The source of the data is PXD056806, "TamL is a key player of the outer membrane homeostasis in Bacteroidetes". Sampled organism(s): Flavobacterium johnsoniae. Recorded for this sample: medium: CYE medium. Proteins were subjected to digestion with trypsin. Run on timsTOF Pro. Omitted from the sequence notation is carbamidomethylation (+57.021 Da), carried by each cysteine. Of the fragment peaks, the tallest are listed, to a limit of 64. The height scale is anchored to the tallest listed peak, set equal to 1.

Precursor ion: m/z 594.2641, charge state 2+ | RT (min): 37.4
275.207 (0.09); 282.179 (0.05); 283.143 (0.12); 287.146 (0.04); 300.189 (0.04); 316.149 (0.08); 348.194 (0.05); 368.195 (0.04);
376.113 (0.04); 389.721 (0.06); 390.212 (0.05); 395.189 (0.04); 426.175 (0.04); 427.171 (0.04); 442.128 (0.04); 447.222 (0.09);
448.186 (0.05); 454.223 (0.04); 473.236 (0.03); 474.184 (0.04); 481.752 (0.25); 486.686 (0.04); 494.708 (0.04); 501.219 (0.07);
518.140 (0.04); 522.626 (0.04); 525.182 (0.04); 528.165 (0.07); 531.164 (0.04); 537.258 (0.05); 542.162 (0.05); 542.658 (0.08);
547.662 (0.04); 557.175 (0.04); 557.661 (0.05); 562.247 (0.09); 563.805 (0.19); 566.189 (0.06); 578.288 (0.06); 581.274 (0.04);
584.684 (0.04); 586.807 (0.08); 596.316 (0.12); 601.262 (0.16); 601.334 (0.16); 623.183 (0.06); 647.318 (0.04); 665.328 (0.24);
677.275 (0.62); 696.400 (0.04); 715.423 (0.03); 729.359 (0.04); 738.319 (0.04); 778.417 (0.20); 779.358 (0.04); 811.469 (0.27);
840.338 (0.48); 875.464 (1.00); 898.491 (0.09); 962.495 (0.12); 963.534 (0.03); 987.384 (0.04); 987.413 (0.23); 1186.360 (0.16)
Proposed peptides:
- SLFYDDNDAK - 99%
Calculated mass: 1186.5142 Da | Cleavages seen: 5 of 9 | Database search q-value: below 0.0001 | Neutral mass: 1186.514 Da
Ion assignments: 316.149 is y3-NH3 | 348.194 is b3 | 447.222 is y4 | 562.247 is y5 | 677.275 is y6 | 840.338 is y7 | 987.413 is y8